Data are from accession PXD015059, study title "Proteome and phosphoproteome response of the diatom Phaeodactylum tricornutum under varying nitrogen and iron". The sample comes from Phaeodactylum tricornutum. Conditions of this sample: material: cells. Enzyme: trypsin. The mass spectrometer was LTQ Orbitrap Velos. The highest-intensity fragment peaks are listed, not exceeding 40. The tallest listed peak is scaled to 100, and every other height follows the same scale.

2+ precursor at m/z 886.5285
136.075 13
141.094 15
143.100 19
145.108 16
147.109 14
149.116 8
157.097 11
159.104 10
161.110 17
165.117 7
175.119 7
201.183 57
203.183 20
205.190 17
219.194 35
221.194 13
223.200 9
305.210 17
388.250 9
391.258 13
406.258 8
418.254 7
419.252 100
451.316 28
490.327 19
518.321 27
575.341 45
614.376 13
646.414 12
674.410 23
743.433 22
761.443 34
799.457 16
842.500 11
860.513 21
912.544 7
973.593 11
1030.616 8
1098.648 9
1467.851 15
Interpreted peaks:
ion	m/z
y1 +K(itraq8)	451.316
y2 +Y	614.376
y4 +GQ	799.457
y5 +L	912.544
y7 +SV	1098.648
b1 +(itraq8)-N	419.252
b2 +V	518.321
b3 +G	575.341
b4 +V	674.410
b5 +S	761.443
b6 +V	860.513
b7 +L	973.593
b8 +G	1030.616
b5-H2O	743.433
b6-H2O	842.500
a1	391.258
a2	490.327
a4	646.414
internal VG	157.097
imm(Y)	136.075
cleaved tag	305.210
Likeliest peptide: (itraq8)-NVGVSVLGQYK(itraq8)
Confidence: high, 99%
Also possible: none close
Modifications: an iTRAQ 8-plex tag on the N-terminus and an iTRAQ 8-plex tag on K11
Theoretical neutral mass: 1771.0453 Da
Precursor error: -1.6 ppm
Cleavages seen: 10 of 10
Protein match: Large ribosomal subunit protein uL3m (PTTT1_LOCUS45416, A0A8J9SEJ7)
Position in protein: 74-84
Species: Phaeodactylum tricornutum